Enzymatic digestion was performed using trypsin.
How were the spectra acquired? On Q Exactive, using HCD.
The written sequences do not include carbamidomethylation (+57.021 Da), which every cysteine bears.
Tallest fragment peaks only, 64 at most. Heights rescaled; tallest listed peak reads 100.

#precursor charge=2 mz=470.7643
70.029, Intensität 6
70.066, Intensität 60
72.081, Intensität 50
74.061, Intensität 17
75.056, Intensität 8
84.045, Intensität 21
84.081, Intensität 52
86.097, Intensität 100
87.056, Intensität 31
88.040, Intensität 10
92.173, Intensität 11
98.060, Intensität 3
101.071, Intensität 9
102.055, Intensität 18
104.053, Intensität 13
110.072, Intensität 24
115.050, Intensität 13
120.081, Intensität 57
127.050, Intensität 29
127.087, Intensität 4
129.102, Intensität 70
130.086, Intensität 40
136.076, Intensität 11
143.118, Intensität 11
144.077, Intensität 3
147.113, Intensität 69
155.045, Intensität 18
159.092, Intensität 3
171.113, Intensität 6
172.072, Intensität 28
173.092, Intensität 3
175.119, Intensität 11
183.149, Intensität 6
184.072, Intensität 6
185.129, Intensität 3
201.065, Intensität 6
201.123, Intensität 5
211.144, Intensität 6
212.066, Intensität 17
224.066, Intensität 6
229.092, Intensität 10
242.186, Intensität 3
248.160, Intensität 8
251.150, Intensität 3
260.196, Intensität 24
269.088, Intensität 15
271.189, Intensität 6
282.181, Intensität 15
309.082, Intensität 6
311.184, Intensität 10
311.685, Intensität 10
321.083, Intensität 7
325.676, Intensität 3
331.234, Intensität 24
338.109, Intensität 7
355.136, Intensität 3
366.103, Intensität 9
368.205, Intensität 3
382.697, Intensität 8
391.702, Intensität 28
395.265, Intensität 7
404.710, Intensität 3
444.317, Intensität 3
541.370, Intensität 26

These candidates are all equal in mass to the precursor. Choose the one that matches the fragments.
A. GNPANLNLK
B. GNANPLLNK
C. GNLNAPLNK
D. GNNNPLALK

D (GNNNPLALK).

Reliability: 99%
Interpreted peaks:
147.113  y1 +K
260.196  y2 +L
331.234  y3 +A
444.317  y4 +L
541.370  y5 +P
271.189  y5++
172.072  b2 +GN
129.102  y1-H2O
130.086  y1-NH3
242.186  y2-H2O
155.045  b2-NH3
269.088  b3-NH3
144.077  a2
282.181  internal-PLA
395.265  internal-PLAL
70.066  P immonium
84.081  K-NH3 immonium
86.097  L/I immonium
87.056  N immonium